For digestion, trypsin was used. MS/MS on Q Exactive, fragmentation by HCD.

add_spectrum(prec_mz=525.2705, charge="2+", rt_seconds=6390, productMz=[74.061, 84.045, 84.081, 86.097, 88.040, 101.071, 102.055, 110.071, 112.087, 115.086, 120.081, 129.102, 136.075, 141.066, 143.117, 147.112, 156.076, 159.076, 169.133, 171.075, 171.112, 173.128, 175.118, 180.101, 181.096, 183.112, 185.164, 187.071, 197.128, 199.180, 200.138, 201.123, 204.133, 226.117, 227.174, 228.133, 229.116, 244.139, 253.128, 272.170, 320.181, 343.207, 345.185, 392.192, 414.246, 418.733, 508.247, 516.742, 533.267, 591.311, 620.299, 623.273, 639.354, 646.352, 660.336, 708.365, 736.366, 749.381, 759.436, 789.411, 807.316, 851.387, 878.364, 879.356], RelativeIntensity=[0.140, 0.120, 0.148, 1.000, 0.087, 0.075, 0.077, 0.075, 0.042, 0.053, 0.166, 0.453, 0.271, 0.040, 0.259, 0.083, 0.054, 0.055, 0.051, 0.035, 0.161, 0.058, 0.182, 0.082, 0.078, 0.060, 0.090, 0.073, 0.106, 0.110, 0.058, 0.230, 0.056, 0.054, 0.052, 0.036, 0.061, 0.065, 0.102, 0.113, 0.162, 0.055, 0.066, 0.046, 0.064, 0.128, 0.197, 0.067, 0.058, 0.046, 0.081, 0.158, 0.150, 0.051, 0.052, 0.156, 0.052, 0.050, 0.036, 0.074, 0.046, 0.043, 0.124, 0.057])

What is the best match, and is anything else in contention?
  [Gln->pyro-Glu]-QLADPQAAPR, probability 99%

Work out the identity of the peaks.
175.118,y1 +R
272.170,y2 +P
343.207,y3 +A
414.246,y4 +A
639.354,y6 +PQ
320.181,y6 2+
736.366,y7-H2O
84.045,a1
197.128,a2
86.097,imm(L/I)
88.040,imm(D)
101.071,imm(Q)
112.087,imm(R-NH3)

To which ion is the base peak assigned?
m/z: 86.097 | Ion: imm(L/I) | Description: the immonium ion of leucine or isoleucine

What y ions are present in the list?
y1, y2, y3, y4 and y6.

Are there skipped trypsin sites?
Zero.